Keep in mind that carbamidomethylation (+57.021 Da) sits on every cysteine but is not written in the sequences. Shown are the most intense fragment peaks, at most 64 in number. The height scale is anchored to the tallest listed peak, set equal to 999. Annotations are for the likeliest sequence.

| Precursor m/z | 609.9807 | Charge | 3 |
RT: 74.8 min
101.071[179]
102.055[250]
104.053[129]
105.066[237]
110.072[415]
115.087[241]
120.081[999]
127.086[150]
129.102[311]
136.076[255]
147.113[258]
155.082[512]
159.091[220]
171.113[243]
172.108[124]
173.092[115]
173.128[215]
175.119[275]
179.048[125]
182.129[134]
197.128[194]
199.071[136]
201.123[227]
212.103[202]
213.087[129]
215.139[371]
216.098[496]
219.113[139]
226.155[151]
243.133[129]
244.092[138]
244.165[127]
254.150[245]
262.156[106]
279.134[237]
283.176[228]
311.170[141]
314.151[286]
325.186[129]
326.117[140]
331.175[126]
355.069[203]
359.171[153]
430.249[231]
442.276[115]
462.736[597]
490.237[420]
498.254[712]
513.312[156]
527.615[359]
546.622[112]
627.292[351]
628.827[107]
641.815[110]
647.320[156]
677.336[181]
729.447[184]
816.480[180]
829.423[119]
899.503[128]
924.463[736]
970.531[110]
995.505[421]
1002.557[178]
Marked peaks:
  175.119 y1
  490.237 y6
  627.292 y7
  314.151 y7^2+
  924.463 y10
  462.736 y10^2+
  995.505 y11
  498.254 y11^2+
  359.171 b4
  641.815 y13-17^2+
  677.336 y14-17^2+
  331.175 a4
  212.103 GPG internal
  254.150 PGV internal
  311.170 GPGV internal
  325.186 PGVA internal
  110.072 immonium H
  120.081 immonium F
Ranked matches:
#1 FGPGVAFR[Deamidated]APSIHGGSGGR	about even, 40%
#2 other	about even, 60%

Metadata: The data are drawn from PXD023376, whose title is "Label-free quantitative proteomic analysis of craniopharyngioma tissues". This sample is of Homo sapiens origin. Conditions of this sample: material: tumor tissue; clinical group: adamantinomatous craniopharyngioma. Protease for the digest: trypsin. The measurements used Q Exactive Plus as the mass spectrometer and HCD for fragmentation.